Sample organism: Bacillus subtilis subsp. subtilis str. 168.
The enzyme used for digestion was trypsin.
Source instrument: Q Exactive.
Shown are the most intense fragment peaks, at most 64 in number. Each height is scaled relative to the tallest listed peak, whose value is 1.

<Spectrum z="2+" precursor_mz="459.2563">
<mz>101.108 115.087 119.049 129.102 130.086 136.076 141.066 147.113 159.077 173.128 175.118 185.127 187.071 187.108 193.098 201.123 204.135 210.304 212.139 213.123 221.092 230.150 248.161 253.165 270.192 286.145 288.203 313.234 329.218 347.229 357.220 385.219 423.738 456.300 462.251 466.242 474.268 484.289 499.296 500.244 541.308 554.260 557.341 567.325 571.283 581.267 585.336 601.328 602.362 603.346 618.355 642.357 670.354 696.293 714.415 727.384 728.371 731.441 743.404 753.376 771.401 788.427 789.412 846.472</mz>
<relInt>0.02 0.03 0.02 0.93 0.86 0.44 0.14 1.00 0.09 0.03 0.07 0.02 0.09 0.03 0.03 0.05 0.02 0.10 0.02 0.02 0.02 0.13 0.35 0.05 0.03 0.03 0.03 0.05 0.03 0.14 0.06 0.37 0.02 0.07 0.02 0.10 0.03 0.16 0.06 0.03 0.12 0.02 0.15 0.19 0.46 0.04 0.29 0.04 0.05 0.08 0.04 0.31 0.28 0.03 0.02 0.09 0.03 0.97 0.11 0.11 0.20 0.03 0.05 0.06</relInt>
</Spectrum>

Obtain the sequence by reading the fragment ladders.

The neutral mass of the precursor (m/z 459.2563, 2+) is 916.498 Da.

y ladder from the C-terminus, baseline water + proton = 19.018:
y1 147.113: +128.095 = K
y2 248.161: +101.048 = T
y3 347.229: +99.068 = V
y4 462.251: +115.022 = D
y5 618.355: +156.104 = R
y6 731.441: +113.086 = L/I
y7 846.472: +115.031 = D
Interval from the last y ion to the full peptide (MH+): 71.03 = A

b-ion ladder, read starting at the N-terminus, from a single proton (1.007):
b? 187.071: +186.064 = maybe W, or A + D, or E + G; order not shown
b? 571.283: +384.212 = a gap (residues unknown)
b? 670.354: +99.071 = V
b? 771.401: +101.047 = T
Beyond the last b ion, up to the whole peptide (MH+, less water): 128.09 = K

Match: ADIRDVTK, calculated mass 916.498 Da. The masses do not tell L from I, so that choice is not read from the ladders.

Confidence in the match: 99%
Explained peaks:
mz,ion
101.108,imm. K
129.102,y1-H2O
130.086,y1-NH3
147.113,y1
159.077,a2
173.128,internal VT-CO
187.071,b2
201.123,internal VT
230.150,y2-H2O
248.161,y2
270.192,internal IR
286.145,b5^2+
329.218,y3-H2O
347.229,y3
357.220,y6-H2O^2+
385.219,internal DIR
423.738,y7^2+
462.251,y4
484.289,internal IRDV
500.244,internal DIRD
554.260,b5-NH3
571.283,b5
601.328,y5-NH3
618.355,y5
642.357,a6
670.354,b6
714.415,y6-NH3
731.441,y6
743.404,a7
771.401,b7
846.472,y7